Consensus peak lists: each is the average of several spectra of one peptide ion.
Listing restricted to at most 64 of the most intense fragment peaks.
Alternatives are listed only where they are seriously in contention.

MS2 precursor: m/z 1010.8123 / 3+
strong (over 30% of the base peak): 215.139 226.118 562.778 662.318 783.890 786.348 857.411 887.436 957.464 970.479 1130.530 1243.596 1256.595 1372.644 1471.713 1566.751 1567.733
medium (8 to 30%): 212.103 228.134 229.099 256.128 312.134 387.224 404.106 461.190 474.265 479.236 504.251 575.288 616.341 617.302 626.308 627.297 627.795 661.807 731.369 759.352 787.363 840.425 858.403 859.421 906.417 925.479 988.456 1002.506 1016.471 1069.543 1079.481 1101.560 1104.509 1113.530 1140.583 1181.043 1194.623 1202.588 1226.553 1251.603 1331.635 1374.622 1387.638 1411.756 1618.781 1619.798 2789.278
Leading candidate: MPTMPDLPQ(deam)LESAFVEINEPQSAYGHK
Match confidence: near certain
Modifications: deamidation on Q9
Theoretical neutral mass: 3029.4151 Da
Explained intensity: 37%
Bond coverage: 13 of 26
From protein: Putative xanthine dehydrogenase molybdenum-binding subunit XdhA (xdhA, Q46799)
Position in protein: 680-706
Taxon: Escherichia coli
Matched peaks: 504.251 y4, 575.288 y5 +A, 662.318 y6 +S, 887.436 y8 +PQ, 1016.471 y9 +E, 1130.530 y10 +N, 1243.596 y11 +I, 1372.644 y12 +E, 1471.713 y13 +V, 1618.781 y14 +F, 229.099 b2 +MP, 461.190 b4 +TM, 786.348 b7 +PDL, 1226.553 y11-17, 312.134 b3-18, 627.297 int(PQ(deam)LESA), 787.363 b7 M+1, 1619.798 y14 M+1

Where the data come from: The sample material stems from Escherichia coli. Fragmentation technique: HCD.